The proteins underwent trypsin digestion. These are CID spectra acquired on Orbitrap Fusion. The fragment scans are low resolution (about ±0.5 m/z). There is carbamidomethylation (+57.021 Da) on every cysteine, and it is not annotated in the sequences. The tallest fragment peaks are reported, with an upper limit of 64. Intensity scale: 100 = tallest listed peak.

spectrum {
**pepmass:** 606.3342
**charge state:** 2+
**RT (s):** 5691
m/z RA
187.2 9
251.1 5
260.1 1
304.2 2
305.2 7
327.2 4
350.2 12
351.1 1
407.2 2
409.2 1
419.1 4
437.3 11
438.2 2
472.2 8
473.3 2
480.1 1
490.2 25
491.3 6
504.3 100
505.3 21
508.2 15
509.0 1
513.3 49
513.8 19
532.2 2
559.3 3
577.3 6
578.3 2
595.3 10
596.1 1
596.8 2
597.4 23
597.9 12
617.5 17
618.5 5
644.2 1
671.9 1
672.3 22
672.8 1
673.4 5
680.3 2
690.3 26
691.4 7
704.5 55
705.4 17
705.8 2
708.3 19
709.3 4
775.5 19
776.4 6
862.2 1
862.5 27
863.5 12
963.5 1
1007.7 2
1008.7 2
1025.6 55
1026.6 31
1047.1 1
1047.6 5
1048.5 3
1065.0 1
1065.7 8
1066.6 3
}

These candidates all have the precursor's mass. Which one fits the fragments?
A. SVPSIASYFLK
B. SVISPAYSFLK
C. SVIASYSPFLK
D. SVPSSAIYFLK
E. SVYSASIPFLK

SVYSASIPFLK, labeled E. b and y ion matches: 6 for A, 6 for B, 8 for C, 6 for D and 16 for E.

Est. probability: 99%
Peak identities:
m/z 407.2: y3
m/z 504.3: y4
m/z 617.5: y5
m/z 704.5: y6
m/z 775.5: y7
m/z 862.5: y8
m/z 1025.6: y9
m/z 513.3: y9 2+
m/z 187.2: b2
m/z 350.2: b3
m/z 437.3: b4
m/z 508.2: b5
m/z 595.3: b6
m/z 708.3: b7
m/z 1065.7: b10
m/z 419.1: b4-H2O
m/z 490.2: b5-H2O
m/z 577.3: b6-H2O
m/z 690.3: b7-H2O
m/z 1047.6: b10-H2O
m/z 597.4: parent-H2O 2+
m/z 351.1: b3 M+1
m/z 438.2: b4 M+1
m/z 505.3: y4 M+1
m/z 578.3: b6-H2O M+1
m/z 596.1: b6 M+1
m/z 618.5: y5 M+1
m/z 705.4: y6 M+1
m/z 709.3: b7 M+1
m/z 776.4: y7 M+1
m/z 863.5: y8 M+1
m/z 1026.6: y9 M+1
m/z 1048.5: b10-H2O M+1
m/z 1066.6: b10 M+1